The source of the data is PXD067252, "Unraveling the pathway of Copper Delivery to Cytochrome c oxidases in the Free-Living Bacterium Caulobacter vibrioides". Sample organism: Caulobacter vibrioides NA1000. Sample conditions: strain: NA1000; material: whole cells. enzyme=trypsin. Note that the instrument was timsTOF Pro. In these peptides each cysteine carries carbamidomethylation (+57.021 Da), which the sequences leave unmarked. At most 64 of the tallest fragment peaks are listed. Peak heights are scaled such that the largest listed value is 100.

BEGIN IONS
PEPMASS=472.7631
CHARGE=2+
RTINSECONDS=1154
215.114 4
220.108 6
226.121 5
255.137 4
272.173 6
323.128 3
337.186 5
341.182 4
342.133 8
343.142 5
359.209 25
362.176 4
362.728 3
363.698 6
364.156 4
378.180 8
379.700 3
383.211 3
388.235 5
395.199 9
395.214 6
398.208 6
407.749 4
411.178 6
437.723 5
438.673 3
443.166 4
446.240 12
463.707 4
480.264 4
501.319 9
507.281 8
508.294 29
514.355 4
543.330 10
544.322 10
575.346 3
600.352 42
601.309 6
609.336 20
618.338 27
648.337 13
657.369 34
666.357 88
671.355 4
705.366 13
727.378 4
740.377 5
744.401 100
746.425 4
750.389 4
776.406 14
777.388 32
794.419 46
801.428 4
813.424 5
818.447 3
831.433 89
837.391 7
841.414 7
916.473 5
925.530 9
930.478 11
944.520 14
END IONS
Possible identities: {"ISSGGALSPR": "99%"}
PTMs: none
Chemical formula: C39H69N13O14
Monoisotopic mass: 943.5087 Da
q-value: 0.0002
Taxon: Caulobacter vibrioides
Precursor neutral mass: 943.512 Da
What each peak is: [(272.17, "y2+"), (359.21, "y3+"), (363.70, "y8-H2O++"), (543.33, "y5+"), (600.35, "y6+"), (657.37, "y7+"), (727.38, "y8-NH3+"), (744.40, "y8+"), (813.42, "y9-H2O+"), (831.43, "y9+"), (944.52, "precursor+")]